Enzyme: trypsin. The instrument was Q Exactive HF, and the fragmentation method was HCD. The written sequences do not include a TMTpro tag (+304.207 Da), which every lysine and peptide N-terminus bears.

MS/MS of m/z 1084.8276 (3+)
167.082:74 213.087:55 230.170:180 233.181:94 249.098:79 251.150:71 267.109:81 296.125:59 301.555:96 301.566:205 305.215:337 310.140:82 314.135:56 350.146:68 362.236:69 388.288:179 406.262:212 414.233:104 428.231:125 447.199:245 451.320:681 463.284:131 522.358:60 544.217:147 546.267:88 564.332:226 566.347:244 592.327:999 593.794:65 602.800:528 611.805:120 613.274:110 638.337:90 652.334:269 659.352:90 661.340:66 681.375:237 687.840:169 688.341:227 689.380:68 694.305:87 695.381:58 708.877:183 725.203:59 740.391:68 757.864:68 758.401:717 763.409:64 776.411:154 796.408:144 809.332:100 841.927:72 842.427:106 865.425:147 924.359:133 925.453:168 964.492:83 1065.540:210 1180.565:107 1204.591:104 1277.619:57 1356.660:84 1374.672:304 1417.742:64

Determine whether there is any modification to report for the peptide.
Yes, as follows: phosphorylation on S5 and phosphorylation on S19.

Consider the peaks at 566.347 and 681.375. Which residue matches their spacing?
They sit 115.028 apart, and that matches aspartate (D) (residue mass 115.027).

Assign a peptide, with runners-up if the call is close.
TGEPS(+79.97)PPHDVLHEPPDTVS(+79.97)DDDK
Confidence: 99%

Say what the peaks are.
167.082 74 none
213.087 55 PD internal
230.170 180 none
233.181 94 none
249.098 79 HE-H2O internal
251.150 71 LH internal
267.109 81 HE internal
296.125 59 PDT-H2O internal
301.555 96 none
301.566 205 none
305.215 337 cleaved tag
310.140 82 PPD internal
314.135 56 PDT internal
350.146 68 PHD internal
362.236 69 none
388.288 179 none
406.262 212 b1
414.233 104 none
428.231 125 none
447.199 245 PPHD internal
451.320 681 y1
463.284 131 b2
522.358 60 none
544.217 147 none
546.267 88 PPHDV internal
564.332 226 a3
566.347 244 y2
592.327 999 b3
593.794 65 none
602.800 528 b9-H3PO4++
611.805 120 none
613.274 110 none
638.337 90 none
652.334 269 b10-H3PO4++
659.352 90 PPHDVL internal
661.340 66 none
681.375 237 y3
687.840 169 y10-H3PO4++
688.341 227 y10-H3PO4++ iso1
689.380 68 b4
694.305 87 none
695.381 58 none
708.877 183 b11-H3PO4++
725.203 59 none
740.391 68 none
757.864 68 b11++
758.401 717 b5-H3PO4
763.409 64 none
776.411 154 none
796.408 144 y4
809.332 100 none
841.927 72 b13-H3PO4++
842.427 106 b13-H3PO4++ iso1
865.425 147 y5-H3PO4
924.359 133 none
925.453 168 none
964.492 83 y6-H3PO4
1065.540 210 y7-H3PO4
1180.565 107 y8-H3PO4
1204.591 104 b9-H3PO4
1277.619 57 y9-H3PO4
1356.660 84 none
1374.672 304 y10-H3PO4
1417.742 64 none

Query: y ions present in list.
y1, y2, y3 and y4.